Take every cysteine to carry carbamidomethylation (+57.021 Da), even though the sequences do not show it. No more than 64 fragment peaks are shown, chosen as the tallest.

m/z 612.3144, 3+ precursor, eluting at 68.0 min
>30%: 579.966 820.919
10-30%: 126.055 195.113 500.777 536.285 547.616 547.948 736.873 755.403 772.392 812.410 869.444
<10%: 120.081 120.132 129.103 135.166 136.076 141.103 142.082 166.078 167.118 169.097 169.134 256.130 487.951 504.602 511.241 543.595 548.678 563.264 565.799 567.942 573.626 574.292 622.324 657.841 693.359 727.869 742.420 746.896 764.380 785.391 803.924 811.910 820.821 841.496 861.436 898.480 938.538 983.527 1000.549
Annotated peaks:
- y8, 1000.549
- y8++, 500.777
- y10++, 622.324
- y11++, 657.841
- y12++, 693.359
- y13++, 736.873
- y14++, 772.392
- y15++, 820.919
- y15+++, 547.616
- y16++, 869.444
- y16+++, 579.966
- b2, 195.113
- y8-NH3, 983.527
- y13-H2O++, 727.869
- y15-H2O++, 811.910
- y15-NH3++, 812.410
- a2, 167.118
- PA-CO internal, 141.103
- PA internal, 169.097
- PAS internal, 256.130
- y15+++ isotope, 547.948
Proposed peptide: PPPASAANEPNAKRQRM, 0.99
Modified residues: none | Precursor mass error: -3.0 ppm | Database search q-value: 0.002 | Observed mass: 1833.921 Da | Peptide ends: one end was not made by the enzyme | Residues the ladder does not order: N8-E9, P10-M17

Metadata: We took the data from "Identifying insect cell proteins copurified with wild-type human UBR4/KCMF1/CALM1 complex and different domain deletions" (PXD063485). Species sampled: Trichoplusia ni. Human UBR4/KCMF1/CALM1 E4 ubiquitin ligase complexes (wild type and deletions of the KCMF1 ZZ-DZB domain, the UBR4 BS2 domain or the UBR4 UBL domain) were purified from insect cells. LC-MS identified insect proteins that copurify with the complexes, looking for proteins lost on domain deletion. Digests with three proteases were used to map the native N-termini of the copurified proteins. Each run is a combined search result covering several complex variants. Sample details: strain: High Five cells; material: purified recombinant human UBR4/KCMF1/CALM1 complex with copurified insect proteins; extract: HisTrap affinity and size-exclusion purification. enzyme=Asp-N. MS instrument: Orbitrap Exploris 480 | fragmentation: HCD.